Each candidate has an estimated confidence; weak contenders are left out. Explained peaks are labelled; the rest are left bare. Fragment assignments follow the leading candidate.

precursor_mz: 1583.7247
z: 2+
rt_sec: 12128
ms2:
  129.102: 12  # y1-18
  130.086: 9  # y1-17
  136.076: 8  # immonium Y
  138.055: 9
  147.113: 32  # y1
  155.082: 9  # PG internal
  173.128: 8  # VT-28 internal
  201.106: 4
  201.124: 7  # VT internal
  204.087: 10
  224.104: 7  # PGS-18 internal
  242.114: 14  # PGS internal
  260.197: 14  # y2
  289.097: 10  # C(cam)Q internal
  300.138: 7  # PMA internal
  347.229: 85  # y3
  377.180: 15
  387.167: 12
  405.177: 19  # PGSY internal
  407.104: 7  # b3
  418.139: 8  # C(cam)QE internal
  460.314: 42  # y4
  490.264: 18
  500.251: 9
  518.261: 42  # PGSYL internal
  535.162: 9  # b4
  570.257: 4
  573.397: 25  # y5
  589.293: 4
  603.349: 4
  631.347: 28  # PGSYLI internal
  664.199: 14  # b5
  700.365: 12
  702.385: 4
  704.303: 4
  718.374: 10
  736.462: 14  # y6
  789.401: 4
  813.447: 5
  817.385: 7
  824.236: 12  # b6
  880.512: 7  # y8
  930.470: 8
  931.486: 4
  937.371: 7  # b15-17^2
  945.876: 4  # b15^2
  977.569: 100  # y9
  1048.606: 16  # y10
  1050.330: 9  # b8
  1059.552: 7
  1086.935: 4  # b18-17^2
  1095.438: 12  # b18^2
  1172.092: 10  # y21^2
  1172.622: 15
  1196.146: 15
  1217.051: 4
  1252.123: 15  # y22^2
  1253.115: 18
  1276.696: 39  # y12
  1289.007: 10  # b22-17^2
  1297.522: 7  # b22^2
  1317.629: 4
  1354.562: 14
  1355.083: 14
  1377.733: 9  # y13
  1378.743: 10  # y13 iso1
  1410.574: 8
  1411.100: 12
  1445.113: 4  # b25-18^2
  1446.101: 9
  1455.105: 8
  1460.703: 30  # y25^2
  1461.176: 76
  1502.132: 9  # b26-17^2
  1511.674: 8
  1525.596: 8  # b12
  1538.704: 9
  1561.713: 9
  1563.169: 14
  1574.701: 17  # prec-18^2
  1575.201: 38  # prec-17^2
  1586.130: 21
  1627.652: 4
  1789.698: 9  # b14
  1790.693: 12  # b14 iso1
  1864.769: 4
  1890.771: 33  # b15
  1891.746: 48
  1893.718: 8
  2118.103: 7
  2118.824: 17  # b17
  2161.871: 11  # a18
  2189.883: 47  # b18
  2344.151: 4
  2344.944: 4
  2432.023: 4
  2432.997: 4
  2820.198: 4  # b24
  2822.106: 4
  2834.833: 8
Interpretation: MDC(cam)QEC(cam)PEGYRVTYTPMAPGSYLISIK
Conf.: 0.99
Also possible: none
Elemental formula: C137H212N34O44S4
Monoisotopic mass: 3165.4280 Da
Precursor mass error: +2.2 ppm
Share of listed intensity explained: 65%
Backbone bonds with an ion: 18 of 26
Protein: Filamin-A (FLNA, P21333)
Taxon: Homo sapiens
Neutral mass: 3165.435 Da
Residues whose order the peaks leave open: M1-D2, P7-E8, G9-V12, T13-Y14, P16-M17, G20-S21

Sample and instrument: The biological source of the sample is Homo sapiens. Sample conditions: material: cells; extract: HLA class I bound peptides (immunoprecipitation); fraction: SCX fraction 2. Fragmentation was done with HCD.